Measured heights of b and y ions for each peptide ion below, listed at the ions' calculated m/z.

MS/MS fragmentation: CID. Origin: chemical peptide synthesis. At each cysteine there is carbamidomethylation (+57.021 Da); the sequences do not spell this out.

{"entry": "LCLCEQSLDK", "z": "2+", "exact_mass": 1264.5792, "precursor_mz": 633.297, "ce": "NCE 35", "peakList": [[262.140, 600, "y2"], [274.122, 2500, "b2"], [375.224, 500, "y3"], [387.206, 700, "b3"], [440.197, 500, "y7++"], [462.256, 1500, "y4"], [496.740, 600, "y8++"], [547.237, 700, "b4"], [576.755, 2600, "y9++"], [590.314, 2099, "y5"], [676.279, 500, "b5"], [719.357, 1700, "y6"], [804.338, 800, "b6"], [879.388, 4499, "y7"], [891.370, 300, "b7"], [992.472, 9999, "y8"], [1004.454, 800, "b8"], [1119.481, 1300, "b9"], [1152.502, 300, "y9"]]}

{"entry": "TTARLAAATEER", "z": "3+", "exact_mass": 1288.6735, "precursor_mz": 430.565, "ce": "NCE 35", "peakList": [[175.119, 1000, "y1"], [203.103, 1833, "b2"], [215.624, 333, "b4++"], [267.630, 1500, "y4++"], [303.148, 1166, "y5++"], [304.162, 1999, "y2"], [307.685, 1666, "b6++"], [338.667, 500, "y6++"], [343.203, 2500, "b7++"], [374.185, 333, "y7++"], [378.722, 3332, "b8++"], [493.767, 500, "b10++"], [508.778, 167, "y9++"], [534.252, 3501, "y4"], [543.325, 500, "b5"], [544.296, 9999, "y10++"], [594.820, 1166, "y11++"], [605.289, 1666, "y5"], [614.362, 1333, "b6"], [676.326, 1333, "y6"], [685.399, 1333, "b7"], [756.436, 1166, "b8"]]}

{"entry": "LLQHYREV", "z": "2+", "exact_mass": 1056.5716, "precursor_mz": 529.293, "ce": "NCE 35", "peakList": [[227.175, 1356, "b2"], [352.180, 1186, "y5++"], [355.234, 1356, "b3"], [403.230, 2203, "y3"], [406.232, 1356, "b6++"], [416.209, 2541, "y6++"], [470.754, 5932, "b7++"], [472.751, 4575, "y7++"], [492.293, 1864, "b4"], [566.293, 5761, "y4"], [655.356, 847, "b5"], [703.352, 9999, "y5"], [811.457, 339, "b6"], [831.411, 4746, "y6"]]}

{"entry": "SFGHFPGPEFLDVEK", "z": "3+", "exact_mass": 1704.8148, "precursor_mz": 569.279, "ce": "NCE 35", "peakList": [[235.108, 700, "b2"], [276.155, 200, "y2"], [337.158, 200, "b6++"], [365.669, 400, "b7++"], [375.224, 2199, "y3"], [414.195, 1400, "b8++"], [429.188, 400, "b4"], [478.717, 7900, "b9++"], [488.753, 9999, "y8++"], [490.251, 3601, "y4"], [517.264, 400, "y9++"], [552.251, 2900, "b10++"], [576.257, 1200, "b5"], [603.335, 4199, "y5"], [608.793, 800, "b11++"], [639.324, 700, "y11++"], [666.306, 1000, "b12++"], [673.309, 400, "b6"], [707.854, 200, "y12++"], [715.841, 500, "b13++"], [730.331, 6000, "b7"], [736.364, 8900, "y13++"], [750.403, 8197, "y6"], [780.362, 800, "b14++"], [809.899, 800, "y14++"], [879.446, 1899, "y7"], [956.426, 1200, "b9"], [976.499, 700, "y8"], [1033.520, 400, "y9"], [1103.495, 200, "b10"], [1130.573, 700, "y10"], [1277.641, 100, "y11"]]}

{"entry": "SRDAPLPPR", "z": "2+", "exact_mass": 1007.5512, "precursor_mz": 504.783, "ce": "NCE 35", "peakList": [[175.119, 3447, "y1"], [244.140, 1723, "b2"], [264.132, 690, "b5++"], [272.172, 5170, "y2"], [320.674, 1379, "b6++"], [325.703, 690, "y6++"], [359.167, 7587, "b3"], [369.224, 4826, "y3"], [383.216, 690, "y7++"], [417.727, 1034, "b8++"], [430.204, 1723, "b4"], [461.267, 2069, "y8++"], [527.257, 1034, "b5"], [579.361, 6552, "y5"], [640.341, 8964, "b6"], [650.398, 9999, "y6"], [737.394, 690, "b7"], [765.425, 4138, "y7"], [834.447, 2069, "b8"]]}

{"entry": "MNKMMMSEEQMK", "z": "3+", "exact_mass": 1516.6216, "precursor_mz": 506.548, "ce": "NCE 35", "peakList": [[246.091, 500, "b2"], [253.117, 100, "b4++"], [278.153, 300, "y2"], [318.637, 300, "b5++"], [332.652, 100, "y5++"], [374.186, 300, "b3"], [376.168, 1600, "y6++"], [384.157, 800, "b6++"], [406.212, 400, "y3"], [427.673, 300, "b7++"], [441.688, 1500, "y7++"], [492.194, 1000, "b8++"], [535.254, 1899, "y4"], [556.716, 200, "b9++"], [572.729, 200, "y9++"], [620.745, 300, "b10++"], [636.267, 3300, "b5"], [664.297, 1999, "y5"], [686.265, 1500, "b11++"], [693.798, 9999, "y11++"], [751.329, 5200, "y6"], [767.307, 800, "b6"], [854.339, 200, "b7"], [882.370, 800, "y7"], [1144.451, 100, "y9"]]}

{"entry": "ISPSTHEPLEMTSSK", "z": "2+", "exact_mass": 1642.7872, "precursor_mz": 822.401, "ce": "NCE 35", "peakList": [[422.225, 200, "y4"], [553.265, 600, "y5"], [579.777, 200, "y10++"], [623.315, 400, "b6"], [630.300, 400, "y11++"], [673.816, 200, "y12++"], [682.308, 200, "y6"], [722.343, 9999, "y13++"], [752.357, 1100, "b7"], [765.859, 1300, "y14++"], [795.392, 400, "y7"], [892.444, 2400, "y8"], [1021.487, 1200, "y9"], [1091.537, 300, "b10"], [1158.546, 900, "y10"], [1259.594, 200, "y11"], [1323.625, 200, "b12"], [1346.626, 200, "y12"], [1443.678, 200, "y13"]]}

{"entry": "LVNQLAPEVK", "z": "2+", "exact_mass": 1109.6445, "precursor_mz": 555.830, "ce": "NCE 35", "peakList": [[213.160, 900, "b2"], [246.181, 700, "y2"], [327.203, 500, "b3"], [375.224, 100, "y3"], [392.732, 100, "y7++"], [449.753, 5800, "y8++"], [455.261, 1100, "b4"], [472.277, 9999, "y4"], [499.287, 200, "y9++"], [543.314, 4599, "y5"], [568.345, 2300, "b5"], [639.382, 4699, "b6"], [656.398, 3899, "y6"], [736.435, 100, "b7"], [784.456, 1200, "y7"], [865.478, 600, "b8"], [898.499, 5097, "y8"], [964.546, 900, "b9"], [997.568, 100, "y9"]]}

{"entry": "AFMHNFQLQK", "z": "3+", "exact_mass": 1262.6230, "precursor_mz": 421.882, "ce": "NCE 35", "peakList": [[147.113, 100, "y1"], [219.113, 900, "b2"], [332.195, 100, "y5++"], [374.665, 200, "b6++"], [388.255, 700, "y3"], [389.216, 200, "y6++"], [438.695, 300, "b7++"], [457.746, 300, "y7++"], [487.212, 200, "b4"], [495.237, 100, "b8++"], [516.314, 300, "y4"], [523.266, 9999, "y8++"], [559.266, 400, "b9++"], [596.800, 1700, "y9++"], [777.425, 200, "y6"]]}

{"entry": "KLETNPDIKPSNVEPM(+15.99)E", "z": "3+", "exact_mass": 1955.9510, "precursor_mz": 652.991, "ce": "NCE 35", "peakList": [[295.096, 100, "y2"], [392.149, 3300, "y3"], [520.293, 100, "b9++"], [521.191, 300, "y4"], [718.891, 800, "b13++"], [783.412, 9999, "b14++"], [798.399, 200, "b7"], [831.938, 200, "b15++"], [905.456, 1400, "b16++"], [911.483, 600, "b8"], [918.387, 400, "y8"]]}

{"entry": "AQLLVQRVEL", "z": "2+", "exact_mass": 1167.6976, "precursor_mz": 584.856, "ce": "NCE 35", "peakList": [[200.103, 900, "b2"], [261.145, 700, "y2"], [313.187, 1400, "b3"], [360.213, 200, "y3"], [405.253, 500, "b7++"], [426.271, 1200, "b4"], [454.787, 1400, "b8++"], [485.308, 500, "y8++"], [516.314, 1400, "y4"], [519.309, 9999, "b9++"], [525.340, 1500, "b5"], [549.338, 100, "y9++"], [644.373, 2500, "y5"], [653.398, 800, "b6"], [743.441, 3100, "y6"], [809.499, 900, "b7"], [856.525, 2099, "y7"], [908.568, 3899, "b8"], [969.609, 1899, "y8"], [1037.610, 400, "b9"]]}

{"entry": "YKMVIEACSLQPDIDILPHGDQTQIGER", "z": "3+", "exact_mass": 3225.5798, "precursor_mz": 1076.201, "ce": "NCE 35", "peakList": [[352.190, 100, "y6++"], [361.183, 500, "y3"], [423.206, 200, "b3"], [473.733, 100, "y8++"], [474.267, 300, "y4"], [502.244, 100, "y9++"], [522.274, 600, "b4"], [570.773, 700, "y10++"], [598.296, 400, "b10++"], [602.326, 500, "y5"], [619.300, 2300, "y11++"], [635.359, 700, "b5"], [675.842, 500, "y12++"], [703.373, 400, "y6"], [710.852, 100, "b12++"], [732.384, 900, "y13++"], [764.401, 1400, "b6"], [768.365, 100, "b13++"], [789.897, 1200, "y14++"], [824.907, 500, "b14++"], [831.432, 1700, "y7"], [835.438, 1700, "b7"], [846.439, 2300, "y15++"], [882.421, 500, "b15++"], [938.963, 600, "b16++"], [946.459, 1400, "y8"], [952.479, 9999, "y17++"], [995.469, 2099, "b8"], [1003.480, 3200, "y9"], [1016.508, 1100, "y18++"], [1044.031, 3701, "b18++"], [1082.501, 300, "b9"], [1112.561, 500, "b19++"], [1116.566, 1200, "y20++"], [1140.539, 900, "y10"], [1141.071, 500, "b20++"], [1195.585, 1400, "b10"], [1196.582, 3701, "y21++"], [1198.585, 1200, "b21++"], [1232.100, 3798, "y22++"], [1237.592, 8900, "y11"], [1262.614, 1100, "b22++"], [1296.622, 4199, "y23++"], [1313.138, 300, "b23++"], [1323.644, 3601, "b11"], [1350.676, 1300, "y12"], [1353.164, 5200, "y24++"], [1377.167, 200, "b24++"], [1420.696, 500, "b12"], [1433.709, 400, "b25++"], [1463.760, 800, "y13"], [1468.218, 2500, "y26++"], [1526.741, 900, "b27++"], [1535.723, 900, "b13"], [1578.787, 500, "y14"], [1648.807, 200, "b14"], [1691.871, 400, "y15"], [1763.834, 400, "b15"], [1876.918, 100, "b16"], [1903.951, 400, "y17"], [1990.002, 900, "b17"]]}

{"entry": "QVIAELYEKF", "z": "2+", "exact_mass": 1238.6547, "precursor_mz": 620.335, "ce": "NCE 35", "peakList": [[228.134, 1528, "b2"], [294.181, 3471, "y2"], [341.218, 1250, "b3"], [412.255, 972, "b4"], [414.711, 139, "y6++"], [423.224, 3056, "y3"], [450.229, 555, "y7++"], [506.771, 4721, "y8++"], [537.795, 6113, "b9++"], [541.298, 3471, "b5"], [556.305, 1250, "y9++"], [586.287, 9999, "y4"], [654.382, 2361, "b6"], [699.371, 6943, "y5"], [817.445, 1666, "b7"], [828.414, 6664, "y6"], [899.451, 7778, "y7"], [946.488, 7636, "b8"], [1012.535, 8886, "y8"], [1074.583, 1805, "b9"], [1111.603, 139, "y9"]]}